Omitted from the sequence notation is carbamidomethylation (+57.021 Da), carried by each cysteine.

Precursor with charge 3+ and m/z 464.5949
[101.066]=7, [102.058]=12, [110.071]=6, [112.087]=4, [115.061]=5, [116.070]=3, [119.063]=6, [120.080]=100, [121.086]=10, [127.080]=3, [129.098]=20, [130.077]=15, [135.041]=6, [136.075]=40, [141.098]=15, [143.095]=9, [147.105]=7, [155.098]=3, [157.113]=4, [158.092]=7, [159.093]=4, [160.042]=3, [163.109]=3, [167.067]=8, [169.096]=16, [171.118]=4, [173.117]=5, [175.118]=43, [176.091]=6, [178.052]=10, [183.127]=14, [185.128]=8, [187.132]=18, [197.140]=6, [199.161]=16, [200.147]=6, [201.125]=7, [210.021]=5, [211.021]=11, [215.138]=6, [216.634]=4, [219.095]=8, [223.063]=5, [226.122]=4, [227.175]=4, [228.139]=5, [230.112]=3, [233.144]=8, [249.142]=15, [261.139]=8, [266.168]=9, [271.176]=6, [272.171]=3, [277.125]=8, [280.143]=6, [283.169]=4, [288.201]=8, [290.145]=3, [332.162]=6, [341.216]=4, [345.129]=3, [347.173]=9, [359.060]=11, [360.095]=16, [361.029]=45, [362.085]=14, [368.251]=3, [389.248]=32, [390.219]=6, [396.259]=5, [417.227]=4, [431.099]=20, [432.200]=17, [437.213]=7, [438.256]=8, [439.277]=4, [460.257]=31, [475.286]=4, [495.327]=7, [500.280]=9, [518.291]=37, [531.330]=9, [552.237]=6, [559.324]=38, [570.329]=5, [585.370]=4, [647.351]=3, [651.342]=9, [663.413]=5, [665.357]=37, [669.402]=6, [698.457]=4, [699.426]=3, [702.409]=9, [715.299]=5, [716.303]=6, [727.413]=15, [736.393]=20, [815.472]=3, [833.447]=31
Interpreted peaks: 175.118 (y_1) | 288.201 (y_2) | 389.248 (y_3) | 518.291 (y_4) | 665.357 (y_5) | 736.393 (y_6) | 833.447 (y_7) | 417.227 (y_7 2+) | 347.173 (b_3) | 460.257 (b_4) | 559.324 (b_5) | 727.413 (b_7) | 158.092 (y_1-NH3) | 271.176 (y_2-NH3) | 500.280 (y_4-H2O) | 647.351 (y_5-H2O) | 396.259 (b_4-CH4SO) | 495.327 (b_5-CH4SO) | 663.413 (b_7-CH4SO) | 531.330 (a_5) | 332.162 (internal AM[Oxidation]I) | 112.087 (immonium R-NH3) | 120.080 (immonium F) | 121.086 (immonium F 13C)
Putative peptide: KAM[Oxidation]IVPAFETLR
Posterior probability: 0.99
Next best: nothing close
Mass error: -1.0 ppm; Intensity explained: 43%; Bond coverage: 9 of 11; Protein match: Xylosyl- and glucuronyltransferase LARGE1 (Large1, Q9Z1M7); Location: 590-601; Taxon: Mus musculus; Precursor neutral mass: 1390.763 Da; Stretches of unproven order: K1-M3

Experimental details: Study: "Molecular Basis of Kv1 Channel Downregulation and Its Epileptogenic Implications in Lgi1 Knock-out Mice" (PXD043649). The sample material stems from Mus musculus. Recorded for this sample: extract: anti-Kv1.2 immunoprecipitate (CHAPS-solubilised). The peptides result from digestion with trypsin. For these measurements the instrument was Q Exactive.